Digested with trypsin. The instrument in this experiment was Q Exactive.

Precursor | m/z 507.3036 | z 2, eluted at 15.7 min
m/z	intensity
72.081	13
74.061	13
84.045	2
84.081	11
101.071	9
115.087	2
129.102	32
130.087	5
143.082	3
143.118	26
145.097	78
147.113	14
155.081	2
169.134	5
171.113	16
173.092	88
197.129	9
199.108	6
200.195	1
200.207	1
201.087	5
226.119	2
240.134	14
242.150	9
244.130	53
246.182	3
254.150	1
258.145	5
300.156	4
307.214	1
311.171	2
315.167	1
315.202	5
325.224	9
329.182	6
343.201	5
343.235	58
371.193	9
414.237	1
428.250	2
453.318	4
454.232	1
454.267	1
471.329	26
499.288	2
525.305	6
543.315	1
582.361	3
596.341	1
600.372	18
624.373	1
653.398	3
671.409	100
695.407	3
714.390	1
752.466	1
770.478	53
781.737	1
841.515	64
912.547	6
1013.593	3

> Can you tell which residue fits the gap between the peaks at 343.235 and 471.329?
The spacing of 128.094 matches lysine (K), whose residue mass is 128.095.

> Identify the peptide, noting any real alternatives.
TAAVAEKPVK, 0.99

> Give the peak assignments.
- immonium V, 72.081
- a1+, 74.061
- immonium E-H2O, 84.045
- immonium K-NH3, 84.081
- int. AA-CO, 115.087
- y1-H2O+, 129.102
- y1-NH3+, 130.087
- int. AA, 143.082
- int. AV-CO, 143.118
- a2+, 145.097
- y1+, 147.113
- b2-H2O+, 155.081
- int. PV-CO, 169.134
- int. AV, 171.113
- b2+, 173.092
- int. PV, 197.129
- int. AE, 201.087
- b3-H2O+, 226.119
- int. EK-H2O, 240.134
- int. AAV, 242.150
- b3+, 244.130
- y2+, 246.182
- int. EK, 258.145
- int. VAE, 300.156
- int. AEK-H2O, 311.171
- a4+, 315.202
- y3-H2O+, 325.224
- int. AEK, 329.182
- b4+, 343.201
- y3+, 343.235
- int. AVAE, 371.193
- b5+, 414.237
- int. VAEK, 428.250
- y4-H2O+, 453.318
- int. EKPV, 454.267
- y4+, 471.329
- y5-H2O+, 582.361
- y5+, 600.372
- y6-H2O+, 653.398
- y6+, 671.409
- y7-H2O+, 752.466
- y7+, 770.478
- y8+, 841.515
- y9+, 912.547